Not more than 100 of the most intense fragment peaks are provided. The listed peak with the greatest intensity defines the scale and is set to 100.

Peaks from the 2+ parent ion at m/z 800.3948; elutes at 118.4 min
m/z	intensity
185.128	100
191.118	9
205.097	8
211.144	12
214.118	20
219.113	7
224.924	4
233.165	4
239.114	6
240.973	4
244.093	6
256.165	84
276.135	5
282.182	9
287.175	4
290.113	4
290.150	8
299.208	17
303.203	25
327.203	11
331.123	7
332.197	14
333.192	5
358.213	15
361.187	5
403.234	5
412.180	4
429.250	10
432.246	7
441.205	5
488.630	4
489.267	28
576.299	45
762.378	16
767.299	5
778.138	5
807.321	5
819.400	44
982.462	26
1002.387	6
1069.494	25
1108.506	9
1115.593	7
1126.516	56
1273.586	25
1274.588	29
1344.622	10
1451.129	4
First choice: LAAAFGSYGWSGEGVK (99%)
PTMs: none
Error: +1.3 ppm
Intensity explained: 82%
Bond coverage: 12 of 15
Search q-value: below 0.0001
Species: Chlorobaculum tepidum
Observed mass: 1598.775 Da
Peak identities: 185.13 b2; 191.12 internal-AF-CO; 205.10 internal-FG; 214.12 internal-AAA; 219.11 internal-AF; 244.09 internal-GEG; 256.17 b3; 276.14 internal-AFG; 290.15 internal-AAF; 299.21 a4; 303.20 y3; 327.20 b4; 331.12 internal-SGEG; 361.19 internal-AAAF; 432.25 y4; 489.27 y5; 576.30 y6; 762.38 y7; 819.40 y8; 982.46 y9; 1069.49 y10; 1108.51 y11-H2O; 1126.52 y11; 1273.59 y12; 1274.59 y12 isotope; 1344.62 y13

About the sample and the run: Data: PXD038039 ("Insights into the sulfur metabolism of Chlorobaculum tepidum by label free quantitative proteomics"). Sample from Chlorobaculum tepidum TLS. The sample: material: whole cell lysate; time: 40 hours post incubation. Protease used: trypsin. The method of fragmentation was HCD.